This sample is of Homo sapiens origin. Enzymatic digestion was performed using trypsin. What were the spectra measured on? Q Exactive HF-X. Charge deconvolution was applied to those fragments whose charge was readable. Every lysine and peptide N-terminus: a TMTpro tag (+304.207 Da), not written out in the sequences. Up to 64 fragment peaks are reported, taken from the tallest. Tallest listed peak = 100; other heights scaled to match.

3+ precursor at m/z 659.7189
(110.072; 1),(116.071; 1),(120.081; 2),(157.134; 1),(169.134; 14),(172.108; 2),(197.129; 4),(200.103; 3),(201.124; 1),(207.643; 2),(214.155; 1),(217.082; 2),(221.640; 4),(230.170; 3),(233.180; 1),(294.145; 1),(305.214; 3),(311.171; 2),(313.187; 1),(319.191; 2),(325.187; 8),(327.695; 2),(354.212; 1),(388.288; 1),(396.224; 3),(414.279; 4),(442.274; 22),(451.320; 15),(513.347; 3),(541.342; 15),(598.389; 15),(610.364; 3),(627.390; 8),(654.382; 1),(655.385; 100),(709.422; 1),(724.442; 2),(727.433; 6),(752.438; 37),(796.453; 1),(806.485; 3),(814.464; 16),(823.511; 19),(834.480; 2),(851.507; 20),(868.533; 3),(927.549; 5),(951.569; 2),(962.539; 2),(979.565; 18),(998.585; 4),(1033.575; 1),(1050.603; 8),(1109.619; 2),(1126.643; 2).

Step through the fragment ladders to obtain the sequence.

Converting the precursor at m/z 659.7189 (3+) to neutral mass gives 1976.135 Da.

The y series is read from the C-terminus and starts from water plus a proton (19.018):
y1 451.320: +432.302 = K(+304.21)
y2 598.389: +147.069 = F
y3 727.433: +129.044 = E
y4 814.464: +87.031 = S
y5 927.549: +113.085 = L/I
y6 998.585: +71.036 = A
y7 1126.643: +128.058 = Q
Between the last y ion and the whole peptide (MH+): 850.50 = a gap of unknown composition

With a proton (1.007) as the starting point, the b ladder from the N-terminus reads:
b1 442.274: +441.267 = H with the terminal +304.21
b2 541.342: +99.068 = V
b3 655.385: +114.043 = N
b4 752.438: +97.053 = P
b5 851.507: +99.069 = V
b6 979.565: +128.058 = Q
b7 1050.603: +71.038 = A

HVNPVQALSEFK, calculated mass 1976.134 Da, is the peptide that was matched. The steps do not tell L from I, so the letters chosen there are not shown by the ladders.

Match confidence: firm, 99%
Peak identities:
- 451.320: y1
- 598.389: y2
- 727.433: y3
- 814.464: y4
- 927.549: y5
- 998.585: y6
- 1126.643: y7
- 442.274: b1
- 221.640: b1 2+
- 541.342: b2
- 655.385: b3
- 752.438: b4
- 851.507: b5
- 979.565: b6
- 1050.603: b7
- 709.422: y3-H2O
- 796.453: y4-H2O
- 1109.619: y7-NH3
- 319.191: b3-H2O 2+
- 834.480: b5-NH3
- 962.539: b6-NH3
- 1033.575: b7-NH3
- 414.279: a1
- 513.347: a2
- 627.390: a3
- 724.442: a4
- 823.511: a5
- 951.569: a6
- 169.134: int(PV-CO)
- 172.108: int(QA-CO)
- 197.129: int(PV)
- 200.103: int(QA)
- 201.124: int(LS)
- 217.082: int(SE)
- 311.171: int(VNP)
- 313.187: int(QAL)
- 325.187: int(PVQ)
- 396.224: int(PVQA)
- 110.072: Imm-H
- 120.081: Imm-F
- 305.214: cleaved tag